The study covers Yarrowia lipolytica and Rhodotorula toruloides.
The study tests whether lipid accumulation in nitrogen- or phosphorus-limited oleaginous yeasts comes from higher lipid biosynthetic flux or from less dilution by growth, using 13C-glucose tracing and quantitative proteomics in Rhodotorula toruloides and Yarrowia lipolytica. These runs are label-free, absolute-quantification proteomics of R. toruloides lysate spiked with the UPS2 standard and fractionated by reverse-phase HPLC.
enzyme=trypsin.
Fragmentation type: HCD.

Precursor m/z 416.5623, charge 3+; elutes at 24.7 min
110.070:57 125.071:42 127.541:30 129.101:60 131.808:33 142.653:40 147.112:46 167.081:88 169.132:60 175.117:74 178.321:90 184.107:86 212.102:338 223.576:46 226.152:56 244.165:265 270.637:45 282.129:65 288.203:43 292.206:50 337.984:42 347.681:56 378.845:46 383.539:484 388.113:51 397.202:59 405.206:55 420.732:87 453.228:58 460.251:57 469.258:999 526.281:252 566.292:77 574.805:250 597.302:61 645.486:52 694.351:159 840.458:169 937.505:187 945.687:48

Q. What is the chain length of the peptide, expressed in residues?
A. Residues: 11.

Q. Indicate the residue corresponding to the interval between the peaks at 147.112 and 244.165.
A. Here the gap is 97.053, a match for proline (P) with its residue mass of 97.053.

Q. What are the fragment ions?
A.
147.112 → y1
244.165 → y2
840.458 → y7
420.732 → y7++
937.505 → y8
469.258 → y8++
526.281 → y9++
574.805 → y10++
383.539 → y10+++
129.101 → y1-H2O
460.251 → y8-H2O++
566.292 → y10-NH3++
169.132 → a2
184.107 → int. PN-CO
212.102 → int. PN
597.302 → int. PVRDE
694.351 → int. PPVRDE

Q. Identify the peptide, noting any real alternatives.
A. VPNPPVRDEPK, 0.99